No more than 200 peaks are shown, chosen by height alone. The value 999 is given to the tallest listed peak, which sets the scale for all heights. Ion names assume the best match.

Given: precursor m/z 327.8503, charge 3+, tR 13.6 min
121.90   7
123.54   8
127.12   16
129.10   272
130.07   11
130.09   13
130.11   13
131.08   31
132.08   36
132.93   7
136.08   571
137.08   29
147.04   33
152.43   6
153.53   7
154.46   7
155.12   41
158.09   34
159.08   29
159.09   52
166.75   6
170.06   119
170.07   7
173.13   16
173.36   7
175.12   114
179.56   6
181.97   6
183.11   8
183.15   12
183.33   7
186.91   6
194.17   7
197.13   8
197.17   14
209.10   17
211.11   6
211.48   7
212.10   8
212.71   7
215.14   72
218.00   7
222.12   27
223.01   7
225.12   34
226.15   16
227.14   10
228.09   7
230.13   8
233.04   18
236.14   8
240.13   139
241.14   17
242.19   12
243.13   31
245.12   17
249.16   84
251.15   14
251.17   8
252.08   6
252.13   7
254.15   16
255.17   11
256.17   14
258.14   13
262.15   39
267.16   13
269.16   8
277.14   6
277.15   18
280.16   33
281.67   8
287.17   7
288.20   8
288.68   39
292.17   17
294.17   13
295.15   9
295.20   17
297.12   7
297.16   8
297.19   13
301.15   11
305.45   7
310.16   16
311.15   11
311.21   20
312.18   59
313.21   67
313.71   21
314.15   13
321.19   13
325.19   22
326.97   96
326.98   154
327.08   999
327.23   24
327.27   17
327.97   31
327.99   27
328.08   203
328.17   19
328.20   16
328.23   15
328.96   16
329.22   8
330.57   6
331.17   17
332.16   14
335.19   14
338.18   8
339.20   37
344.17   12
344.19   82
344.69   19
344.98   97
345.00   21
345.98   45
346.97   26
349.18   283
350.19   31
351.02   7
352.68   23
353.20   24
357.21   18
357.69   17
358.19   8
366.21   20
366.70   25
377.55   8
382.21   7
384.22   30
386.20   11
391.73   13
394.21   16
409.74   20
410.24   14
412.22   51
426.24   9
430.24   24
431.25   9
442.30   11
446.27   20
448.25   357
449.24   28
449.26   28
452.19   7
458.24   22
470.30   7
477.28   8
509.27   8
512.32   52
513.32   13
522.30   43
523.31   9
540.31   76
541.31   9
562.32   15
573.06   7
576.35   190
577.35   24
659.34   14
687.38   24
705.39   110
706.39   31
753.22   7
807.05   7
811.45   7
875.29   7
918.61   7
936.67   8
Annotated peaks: imm. Y 136.08; y4 448.25; y3 349.18; y5 576.35; int. EK-H2O 240.13; y1 175.12; y6 705.39; a2 249.16; y6-H2O^2+ 344.19; int. IE-CO 215.14; y5^2+ 288.68; y2 262.15; int. EKV-H2O 339.20; y1-NH3 158.09; int. IE-H2O 225.12; y5-NH3^2+ 280.16; int. IE 243.13; y3 13C 350.19; y6 13C 706.39; imm. Y 13C 137.08; y6-H2O 687.38; y6^2+ 353.20; y4-H2O 430.24; y5 13C 577.35; y7^2+ 409.74; y6-H2O^2+ 13C 344.69; int. EKV 357.21; b2 277.15; y3-H2O 331.17; int. EK-H2O 13C 241.14; y2-NH3 245.12; y7^2+ 13C 410.24; y3-NH3 332.16; int. EK 258.14; y4-H2O 13C 431.25; int. IEKV 470.30
Proposed sequence: YIEKVSSR
Confidence: confident, 99%
PTMs: none
Elemental formula: C43H72N12O14
Monoisotopic mass: 980.5291 Da
Error: -0.0 ppm
Bond coverage: 7 of 7
Order not shown by the fragments: none

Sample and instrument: Taxonomy: Homo sapiens. Recorded for this sample: clinical group: histologically normal; time: fetal; material: ovary; extract: basic reversed-phase peptide fractionation; method: basic reversed-phase fractionation, LTQ Orbitrap Elite; fraction: 14. Proteolytic enzyme: trypsin. Precursors were fragmented using HCD.